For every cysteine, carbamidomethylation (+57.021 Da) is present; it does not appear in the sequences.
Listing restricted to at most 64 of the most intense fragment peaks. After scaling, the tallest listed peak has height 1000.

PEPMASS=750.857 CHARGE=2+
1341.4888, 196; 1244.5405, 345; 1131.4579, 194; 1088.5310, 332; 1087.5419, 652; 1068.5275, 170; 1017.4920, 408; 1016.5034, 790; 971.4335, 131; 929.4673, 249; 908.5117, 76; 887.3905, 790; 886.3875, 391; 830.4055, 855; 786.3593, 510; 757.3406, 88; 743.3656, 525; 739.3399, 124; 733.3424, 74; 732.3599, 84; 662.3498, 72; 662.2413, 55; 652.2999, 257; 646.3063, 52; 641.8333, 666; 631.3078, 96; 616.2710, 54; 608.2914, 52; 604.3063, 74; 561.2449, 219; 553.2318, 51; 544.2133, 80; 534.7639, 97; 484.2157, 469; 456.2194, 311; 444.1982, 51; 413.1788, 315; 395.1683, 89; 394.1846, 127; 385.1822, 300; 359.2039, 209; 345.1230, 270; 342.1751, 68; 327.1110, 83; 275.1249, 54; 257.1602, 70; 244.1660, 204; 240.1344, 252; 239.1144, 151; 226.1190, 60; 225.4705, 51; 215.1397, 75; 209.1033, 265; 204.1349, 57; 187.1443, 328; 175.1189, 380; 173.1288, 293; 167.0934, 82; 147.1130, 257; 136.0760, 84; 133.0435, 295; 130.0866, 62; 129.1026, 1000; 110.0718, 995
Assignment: KQICGQPQPCER
Match confidence: 0.90
PTMs: only the fixed ones
Chemical formula: C60H101N21O20S2
Theoretical neutral mass: 1499.6973 Da
Bonds covered: 6 of 11
Protein match: Zinc finger CCCH-type antiviral protein 1 (Zc3hav1, Q3UPF5)
Location: 159-170
Measured neutral mass: 1499.699 Da
Residues the ladder does not order: K1-Q2, G5-Q6, P7-Q8, P9-E11
Peak assignments: C(cam) immonium 133.04; y_1 175.12; b_2-NH3 240.13; b_2 257.16; y_4-NH3 544.21; y_4 561.24; y_6 786.36; y_8 971.43; y_9 1131.46; y_10 1244.54
Apparently also in the isolation window: SSTHASVSPASEPSR/2 at m/z 750.36, with y_3 359.20; b_4 413.18; b_5 484.22; y_7 743.37; b_8 757.34; y_9 929.47; y_10 1016.50; y_11 1087.54

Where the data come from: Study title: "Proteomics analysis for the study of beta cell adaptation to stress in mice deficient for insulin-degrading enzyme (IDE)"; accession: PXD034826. The sample material stems from Mus musculus. Sample details: strain: NOD; material: pancreatic islets. Proteins were subjected to digestion with trypsin. The measurements were made on timsTOF. These are deconvoluted peaks, so an ion of higher charge, the precursor included, can appear at its 1+ m/z.